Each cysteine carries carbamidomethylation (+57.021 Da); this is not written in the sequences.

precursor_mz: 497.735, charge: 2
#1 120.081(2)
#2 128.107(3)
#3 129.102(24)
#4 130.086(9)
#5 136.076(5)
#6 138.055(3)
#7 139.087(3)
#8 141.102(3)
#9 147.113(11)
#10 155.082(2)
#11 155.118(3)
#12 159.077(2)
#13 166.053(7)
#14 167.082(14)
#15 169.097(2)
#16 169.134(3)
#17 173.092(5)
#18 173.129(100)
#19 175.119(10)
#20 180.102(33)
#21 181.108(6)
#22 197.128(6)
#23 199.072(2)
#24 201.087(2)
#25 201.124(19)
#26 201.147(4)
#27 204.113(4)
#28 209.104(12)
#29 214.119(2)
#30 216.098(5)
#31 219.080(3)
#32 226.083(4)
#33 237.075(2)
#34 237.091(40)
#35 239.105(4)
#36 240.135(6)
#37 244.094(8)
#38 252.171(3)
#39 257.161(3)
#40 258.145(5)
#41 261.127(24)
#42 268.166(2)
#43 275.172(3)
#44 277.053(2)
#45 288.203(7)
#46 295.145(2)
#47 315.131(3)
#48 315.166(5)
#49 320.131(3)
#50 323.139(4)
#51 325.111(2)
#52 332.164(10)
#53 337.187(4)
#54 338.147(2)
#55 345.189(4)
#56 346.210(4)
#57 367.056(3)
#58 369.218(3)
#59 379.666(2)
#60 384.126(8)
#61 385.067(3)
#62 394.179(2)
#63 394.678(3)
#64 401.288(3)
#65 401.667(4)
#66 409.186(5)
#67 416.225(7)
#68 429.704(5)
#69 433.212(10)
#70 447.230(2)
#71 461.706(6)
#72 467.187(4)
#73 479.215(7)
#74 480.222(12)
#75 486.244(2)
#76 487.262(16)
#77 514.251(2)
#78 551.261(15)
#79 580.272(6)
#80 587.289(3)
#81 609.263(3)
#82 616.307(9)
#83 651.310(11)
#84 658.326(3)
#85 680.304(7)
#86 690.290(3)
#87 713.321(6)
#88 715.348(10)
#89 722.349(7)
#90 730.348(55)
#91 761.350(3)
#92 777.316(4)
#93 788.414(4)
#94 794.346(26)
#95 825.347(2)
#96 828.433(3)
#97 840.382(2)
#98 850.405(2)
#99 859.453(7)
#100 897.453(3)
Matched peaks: 173.129 -> a2; 175.119 -> y1; 201.124 -> b2; 315.131 -> internal-NEA; 315.166 -> b3; 345.189 -> y3-CH4SO; 409.186 -> y3; 416.225 -> y4-CH4SO; 480.222 -> y4; 487.262 -> y5-CH4SO; 551.261 -> y5; 616.307 -> y6-CH4SO; 680.304 -> y6; 730.348 -> y7-CH4SO; 777.316 -> y7-NH3; 794.346 -> y7
Leading candidate: TVNEAASM[Oxidation]R [99%]
Molecular formula: C38H67N13O16S; Calculated monoisotopic mass: 993.4549 Da; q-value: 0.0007; From protein: Insulin-like growth factor 1 receptor (IGF1R, P08069); Protein positions: 1034-1042; Taxon: Homo sapiens; Observed mass: 993.455 Da; Stretches of unproven order: T1-V2, S7-M8

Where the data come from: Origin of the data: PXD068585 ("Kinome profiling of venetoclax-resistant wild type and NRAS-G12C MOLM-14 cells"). Organism: Homo sapiens. The study asks how acute myeloid leukemia cells become resistant to venetoclax and gilteritinib, with RAS pathway stimulation as the suspected cause. Kinome profiling by multiplexed kinase inhibitor bead enrichment compared MOLM-14 cells with wild type or G12C-mutant NRAS, either treatment-naive or venetoclax resistant. The sample: strain: MOLM-14; material: cells; genotype: NRAS G12C; extract: multiplexed kinase inhibitor bead enrichment. Proteolysis: trypsin. Acquisition: HCD on Q Exactive HF.